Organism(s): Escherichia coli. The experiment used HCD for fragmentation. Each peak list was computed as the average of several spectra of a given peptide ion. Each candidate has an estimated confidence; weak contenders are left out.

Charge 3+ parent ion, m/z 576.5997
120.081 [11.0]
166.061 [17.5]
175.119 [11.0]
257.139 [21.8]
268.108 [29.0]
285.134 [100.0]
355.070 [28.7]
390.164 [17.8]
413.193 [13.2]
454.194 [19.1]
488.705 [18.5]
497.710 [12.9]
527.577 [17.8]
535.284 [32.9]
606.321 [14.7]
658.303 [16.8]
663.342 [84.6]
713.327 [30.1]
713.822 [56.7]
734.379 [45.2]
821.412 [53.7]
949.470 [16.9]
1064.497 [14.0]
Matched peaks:
120.081: immonium F
175.119: y(1)
257.139: a(2)
285.134: b(2)
390.164: b(7)++
413.193: b(3)
454.194: b(8)++
488.705: b(9)-H2O++
497.710: b(9)++
527.577: y(16)+++
535.284: y(5)
606.321: y(6)
658.303: y(14)++
663.342: y(7)
713.327: y(15)-H2O++
713.822: y(15)-NH3++
734.379: y(8)
821.412: y(9)
949.470: y(10)
1064.497: y(11)
Proposed sequence: FHQGGHDQSAGAGTTTR [99%]
Modified residues: none
Formula: C70H106N26O26
Backbone bonds with an ion: 11 of 16
Species: Escherichia coli
Order not fixed by the main ion series: G4-H6, G13-T16